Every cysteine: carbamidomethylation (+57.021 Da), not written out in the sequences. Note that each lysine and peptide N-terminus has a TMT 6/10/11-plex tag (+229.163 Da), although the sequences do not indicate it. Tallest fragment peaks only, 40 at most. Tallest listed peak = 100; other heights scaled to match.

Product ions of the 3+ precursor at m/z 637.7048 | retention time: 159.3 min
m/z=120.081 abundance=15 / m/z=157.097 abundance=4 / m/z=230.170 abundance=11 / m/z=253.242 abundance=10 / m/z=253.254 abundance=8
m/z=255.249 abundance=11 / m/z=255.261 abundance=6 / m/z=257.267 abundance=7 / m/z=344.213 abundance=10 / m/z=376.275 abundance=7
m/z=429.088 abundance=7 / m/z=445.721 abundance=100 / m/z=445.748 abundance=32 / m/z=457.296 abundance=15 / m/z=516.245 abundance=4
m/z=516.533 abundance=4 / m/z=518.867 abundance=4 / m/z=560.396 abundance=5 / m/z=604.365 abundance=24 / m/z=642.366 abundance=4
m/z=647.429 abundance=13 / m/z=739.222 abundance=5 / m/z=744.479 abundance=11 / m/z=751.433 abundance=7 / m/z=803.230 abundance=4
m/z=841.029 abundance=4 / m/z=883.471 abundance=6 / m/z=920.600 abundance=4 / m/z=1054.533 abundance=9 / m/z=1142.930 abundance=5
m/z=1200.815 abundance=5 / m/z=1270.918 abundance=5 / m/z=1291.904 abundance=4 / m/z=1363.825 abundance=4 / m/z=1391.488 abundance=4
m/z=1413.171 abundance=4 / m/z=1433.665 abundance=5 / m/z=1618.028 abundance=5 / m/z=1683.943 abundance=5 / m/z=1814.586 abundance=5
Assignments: 376.275 is y1 +K, 560.396 is y3 +AI, 647.429 is y4 +S, 744.479 is y5 +P, 344.213 is b1 +N, 457.296 is b2 +L, 604.365 is b3 +F, 751.433 is b4 +F, 1054.533 is b7 +STD, 120.081 is imm F, 230.170 is whole tag
Best hit: NLFFSTDIPSAIK
Conf.: confident
Theoretical neutral mass: 1910.0919 Da | Bond coverage: 9 of 12 | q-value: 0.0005 | Measured neutral mass: 1910.093 Da | Order not shown by the fragments: S5-D7, A11-I12

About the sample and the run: The sample comes from Cyprinodon variegatus. The sample: run type: fraction series; material: liver; sex: male; TMT mix: 5 ethinyl estradiol 100 ng/L pools and 5 solvent control (DMSO) pools; time: 7 days exposure. The peptides result from digestion with trypsin. The instrument in this experiment was LTQ Orbitrap Elite.